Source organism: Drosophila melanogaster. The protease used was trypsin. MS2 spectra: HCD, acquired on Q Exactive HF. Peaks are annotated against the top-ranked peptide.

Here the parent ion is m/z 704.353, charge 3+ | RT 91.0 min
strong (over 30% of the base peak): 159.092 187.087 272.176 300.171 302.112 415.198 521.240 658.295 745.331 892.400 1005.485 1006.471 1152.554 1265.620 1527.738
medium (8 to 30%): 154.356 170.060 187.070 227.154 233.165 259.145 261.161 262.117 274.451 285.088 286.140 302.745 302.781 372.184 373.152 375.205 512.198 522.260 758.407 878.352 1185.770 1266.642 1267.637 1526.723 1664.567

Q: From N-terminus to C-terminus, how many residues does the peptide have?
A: Number of residues: 18.

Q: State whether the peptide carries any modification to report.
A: No reportable modification.

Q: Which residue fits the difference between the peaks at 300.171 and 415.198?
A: The peaks are 115.027 apart, matching aspartate (D) with residue mass 115.027.

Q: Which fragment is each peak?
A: {"y9": 1152.55, "y7": 892.40, "a2": 272.18, "y8": 1005.49, "b2": 300.17, "W immonium": 159.09, "y3-NH3++": 187.09, "y6": 745.33, "WD internal": 302.11, "b3": 415.20, "y4": 521.24, "y5": 658.30, "WDA internal": 373.15, "GGF internal": 262.12, "FL internal": 261.16, "GGFL internal": 375.21, "DAV internal": 286.14, "DA internal": 187.07, "FL-CO internal": 233.17, "y3-H2O": 372.18}

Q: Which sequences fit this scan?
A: LWDAVGGFLFLFSHMQDK (confidence 0.99)

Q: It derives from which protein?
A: Ryanodine receptor (RyR, Q24498), residues 4115 to 4132 (not unique: other genes encoding it, 1).

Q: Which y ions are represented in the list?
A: y4, y5, y6, y7, y8 and y9.

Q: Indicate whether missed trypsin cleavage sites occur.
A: It has none.

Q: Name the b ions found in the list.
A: b2 and b3.